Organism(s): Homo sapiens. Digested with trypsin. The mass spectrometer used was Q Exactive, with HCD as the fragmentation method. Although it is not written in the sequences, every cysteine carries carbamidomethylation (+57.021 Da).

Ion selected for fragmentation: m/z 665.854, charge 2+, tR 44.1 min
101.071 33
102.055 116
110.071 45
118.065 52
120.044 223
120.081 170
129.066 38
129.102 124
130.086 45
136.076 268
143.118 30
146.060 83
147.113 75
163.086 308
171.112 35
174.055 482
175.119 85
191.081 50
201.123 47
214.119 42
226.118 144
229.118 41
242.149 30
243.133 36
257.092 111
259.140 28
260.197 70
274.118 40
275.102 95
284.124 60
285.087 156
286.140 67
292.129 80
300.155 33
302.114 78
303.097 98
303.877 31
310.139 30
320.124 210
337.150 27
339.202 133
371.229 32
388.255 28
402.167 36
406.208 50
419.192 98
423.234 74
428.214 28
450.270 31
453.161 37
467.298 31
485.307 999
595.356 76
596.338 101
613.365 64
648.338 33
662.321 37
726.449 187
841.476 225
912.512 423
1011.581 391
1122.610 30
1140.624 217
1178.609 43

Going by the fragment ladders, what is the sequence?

At charge 2+, a precursor m/z of 665.854 gives a neutral mass of 1329.693 Da.

Reading the y ions from the C-terminus, with water plus a proton (19.018) as the start:
y1 147.113: +128.095 = K
y2 260.197: +113.084 = L/I
y3 388.255: +128.058 = Q
y4 485.307: +97.052 = P
y5 613.365: +128.058 = Q
y6 726.449: +113.084 = L/I
y7 841.476: +115.027 = D
y8 912.512: +71.036 = A
y9 1011.581: +99.069 = V
y10 1140.624: +129.043 = E
Gap between the last y ion and the whole peptide (MH+): 190.08 = W(+3.99)

b ions: N-terminus first, starting mass one proton (1.007):
b? 320.124: +319.117 = a gap, left open
b? 419.192: +99.068 = V

For the matched peptide, W(kyn)EVADLQPQLK, the calculated mass is 1329.693 Da. The steps do not tell L from I, so the letters chosen there are not shown by the ladders.

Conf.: 90%
Ion assignments: 485.31 = y4, 912.51 = y8, 1011.58 = y9, 163.09 = a1, 841.48 = y7, 1140.62 = y10, 320.12 = b2, 726.45 = y6, 226.12 = QP internal, 339.20 = LQP internal, 129.10 = y1-H2O, 102.06 = immonium E, 596.34 = y5-NH3, 419.19 = b3, 292.13 = a2, 302.11 = b2-H2O, 147.11 = y1, 260.20 = y2, 286.14 = VAD internal, 613.37 = y5, 201.12 = EV-CO internal, 130.09 = y1-NH3, 229.12 = EV internal, 171.11 = VA internal, 101.07 = immonium Q, 300.16 = EVA internal, 371.23 = y3-NH3, 467.30 = y4-H2O, 1122.61 = y10-H2O, 143.12 = VA-CO internal, 242.15 = LQ internal, 428.21 = ADLQ internal, 388.26 = y3